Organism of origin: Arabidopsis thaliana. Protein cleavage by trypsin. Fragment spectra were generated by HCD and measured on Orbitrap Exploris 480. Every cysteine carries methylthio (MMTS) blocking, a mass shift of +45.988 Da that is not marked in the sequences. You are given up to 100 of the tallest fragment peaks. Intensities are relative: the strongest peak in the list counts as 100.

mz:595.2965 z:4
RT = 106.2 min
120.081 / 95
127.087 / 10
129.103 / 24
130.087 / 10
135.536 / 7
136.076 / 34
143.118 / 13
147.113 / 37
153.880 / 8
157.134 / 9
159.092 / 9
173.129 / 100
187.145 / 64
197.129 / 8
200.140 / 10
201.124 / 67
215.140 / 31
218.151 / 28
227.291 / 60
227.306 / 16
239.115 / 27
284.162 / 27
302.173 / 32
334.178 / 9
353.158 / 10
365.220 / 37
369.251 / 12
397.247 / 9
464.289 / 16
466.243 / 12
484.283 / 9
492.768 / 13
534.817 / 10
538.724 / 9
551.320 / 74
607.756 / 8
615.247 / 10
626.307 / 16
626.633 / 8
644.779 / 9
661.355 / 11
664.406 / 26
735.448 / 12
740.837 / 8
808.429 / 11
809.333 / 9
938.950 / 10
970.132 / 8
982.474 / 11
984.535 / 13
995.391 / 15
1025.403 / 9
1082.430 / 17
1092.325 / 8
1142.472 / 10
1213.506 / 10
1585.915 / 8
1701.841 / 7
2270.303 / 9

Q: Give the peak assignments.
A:
* 147.113 = y1
* 218.151 = y2
* 365.220 = y3
* 464.289 = y4
* 551.320 = y5
* 664.406 = y6
* 735.448 = y7
* 938.950 = y17²⁺
* 626.307 = y17³⁺
* 982.474 = y18²⁺
* 201.124 = b2
* 302.173 = b3
* 129.103 = y1-H2O
* 130.087 = y1-NH3
* 200.140 = y2-H2O
* 284.162 = b3-H2O
* 397.247 = b4-H2O
* 484.283 = b5-H2O
* 173.129 = a2
* 187.145 = internal LT-CO
* 197.129 = internal LT-H2O
* 215.140 = internal LT
* 334.178 = internal SVF
* 120.081 = immonium F

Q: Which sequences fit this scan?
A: SLTLSPDDNMHVEGFALSVFAK
Posterior probability: 99%

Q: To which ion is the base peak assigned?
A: The identity of the m/z 173.129 peak is a2: the first 2 residues (SL), charge 1+, minus CO.

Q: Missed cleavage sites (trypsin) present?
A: None present.

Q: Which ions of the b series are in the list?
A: b2 and b3.

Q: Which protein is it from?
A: Protein HOMOLOG OF MAMMALIAN LYST-INTERACTING PROTEIN 5 (LIP5, Q9SZ15), residues 69 to 90; number of other genes with the same peptide: 2.